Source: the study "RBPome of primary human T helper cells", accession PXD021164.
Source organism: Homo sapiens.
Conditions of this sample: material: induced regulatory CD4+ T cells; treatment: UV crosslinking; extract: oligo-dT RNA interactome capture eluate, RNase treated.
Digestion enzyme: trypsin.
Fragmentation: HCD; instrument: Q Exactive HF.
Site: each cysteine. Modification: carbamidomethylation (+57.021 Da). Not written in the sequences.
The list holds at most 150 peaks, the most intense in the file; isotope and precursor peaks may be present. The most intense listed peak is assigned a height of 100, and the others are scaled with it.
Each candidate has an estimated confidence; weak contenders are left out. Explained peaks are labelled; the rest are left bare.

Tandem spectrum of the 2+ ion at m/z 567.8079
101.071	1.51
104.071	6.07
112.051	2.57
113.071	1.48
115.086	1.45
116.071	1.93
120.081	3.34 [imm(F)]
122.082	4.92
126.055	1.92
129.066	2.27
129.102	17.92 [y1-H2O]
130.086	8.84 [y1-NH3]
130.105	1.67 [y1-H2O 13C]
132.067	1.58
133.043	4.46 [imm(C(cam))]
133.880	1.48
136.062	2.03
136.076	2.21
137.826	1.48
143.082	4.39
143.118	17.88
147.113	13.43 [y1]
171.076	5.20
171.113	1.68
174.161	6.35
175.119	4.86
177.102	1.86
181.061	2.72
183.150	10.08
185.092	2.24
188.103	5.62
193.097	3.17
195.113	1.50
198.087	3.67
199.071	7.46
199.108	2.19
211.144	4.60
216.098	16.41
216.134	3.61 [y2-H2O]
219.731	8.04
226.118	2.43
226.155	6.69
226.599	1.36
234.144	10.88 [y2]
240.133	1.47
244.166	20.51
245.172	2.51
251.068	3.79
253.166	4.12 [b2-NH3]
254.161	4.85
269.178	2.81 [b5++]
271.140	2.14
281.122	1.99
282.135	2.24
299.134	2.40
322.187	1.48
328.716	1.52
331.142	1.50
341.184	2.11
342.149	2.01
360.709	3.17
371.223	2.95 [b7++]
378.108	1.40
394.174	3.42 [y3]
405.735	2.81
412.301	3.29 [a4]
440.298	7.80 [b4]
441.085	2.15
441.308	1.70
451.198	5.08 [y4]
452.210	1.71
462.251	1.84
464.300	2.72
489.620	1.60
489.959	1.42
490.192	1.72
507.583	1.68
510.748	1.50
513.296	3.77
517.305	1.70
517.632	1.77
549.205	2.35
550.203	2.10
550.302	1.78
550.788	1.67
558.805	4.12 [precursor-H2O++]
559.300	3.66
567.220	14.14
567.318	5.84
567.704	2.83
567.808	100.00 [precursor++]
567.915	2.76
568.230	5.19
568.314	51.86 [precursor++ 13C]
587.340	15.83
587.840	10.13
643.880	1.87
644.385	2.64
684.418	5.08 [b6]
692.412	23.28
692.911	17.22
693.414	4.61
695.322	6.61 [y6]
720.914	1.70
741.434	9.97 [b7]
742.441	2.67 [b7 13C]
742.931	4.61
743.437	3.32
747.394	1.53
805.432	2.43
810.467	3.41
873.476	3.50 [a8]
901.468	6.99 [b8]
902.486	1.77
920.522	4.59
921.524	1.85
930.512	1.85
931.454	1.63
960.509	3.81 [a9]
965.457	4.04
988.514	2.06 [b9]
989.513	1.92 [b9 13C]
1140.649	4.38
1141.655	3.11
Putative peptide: LRGLPFGCSK
Certainty: 99%
Could also be: none close
Molecular formula: C50H83N15O13S; Monoisotopic mass: 1133.6015 Da; Explained intensity: 43%; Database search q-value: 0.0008; Measured neutral mass: 1133.601 Da; Order taken from the database: L1-L4